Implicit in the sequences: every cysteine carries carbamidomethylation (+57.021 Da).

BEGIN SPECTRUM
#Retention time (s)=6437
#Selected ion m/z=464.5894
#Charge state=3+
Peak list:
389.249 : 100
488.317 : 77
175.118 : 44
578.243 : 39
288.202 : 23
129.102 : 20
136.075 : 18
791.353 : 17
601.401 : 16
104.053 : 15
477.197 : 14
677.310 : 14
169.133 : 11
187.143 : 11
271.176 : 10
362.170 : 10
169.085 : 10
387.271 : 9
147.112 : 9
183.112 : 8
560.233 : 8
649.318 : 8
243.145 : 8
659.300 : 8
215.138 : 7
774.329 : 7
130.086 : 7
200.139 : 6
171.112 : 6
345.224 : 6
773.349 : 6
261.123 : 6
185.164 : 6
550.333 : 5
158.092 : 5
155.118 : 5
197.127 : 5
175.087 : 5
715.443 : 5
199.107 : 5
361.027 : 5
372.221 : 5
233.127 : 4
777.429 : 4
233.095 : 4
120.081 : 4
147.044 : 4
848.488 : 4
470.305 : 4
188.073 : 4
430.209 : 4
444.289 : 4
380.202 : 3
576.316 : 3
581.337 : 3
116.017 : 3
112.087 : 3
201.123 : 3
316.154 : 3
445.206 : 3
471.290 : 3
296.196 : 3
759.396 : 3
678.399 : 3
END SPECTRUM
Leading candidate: TPYTDVNIVTIR
Confidence: almost certain
Modifications: none; Elemental formula: C62H102N16O20; Mass error: +0.5 ppm; Share of listed intensity explained: 73%; Bond coverage: 9 of 11; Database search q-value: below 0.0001; Source protein: Isocitrate dehydrogenase [NAD] subunit alpha, mitochondrial (Idh3a, Q9D6R2); Species: Mus musculus; Precursor neutral mass: 1390.746 Da; Stretches of unproven order: T1-P2, T4-D5
Annotation:
- y1, 175.118
- y2, 288.202
- y3, 389.249
- y4, 488.317
- y5, 601.401
- y6, 715.443
- b2, 199.107
- b3, 362.170
- b5, 578.243
- b6, 677.310
- b7, 791.353
- y1-NH3, 158.092
- y2-NH3, 271.176
- y3-NH3, 372.221
- y4-H2O, 470.305
- y4-NH3, 471.290
- b4-H2O, 445.206
- b5-H2O, 560.233
- b6-H2O, 659.300
- b7-H2O, 773.349
- b7-NH3, 774.329
- a2, 171.112
- a6, 649.318
- internal-VT-H2O, 183.112
- internal-TI-CO, 187.143
- internal-TI-H2O, 197.127
- internal-VT, 201.123
- internal-TI, 215.138
- internal-PY-CO, 233.127
- internal-PY, 261.123
- internal-PYTD, 477.197
- imm R-NH3, 112.087
- imm Y, 136.075

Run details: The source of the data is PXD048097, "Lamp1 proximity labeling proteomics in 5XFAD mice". The sample is from Mus musculus. Digestion enzyme: trypsin. The spectra come from Q Exactive, and fragmentation was by HCD.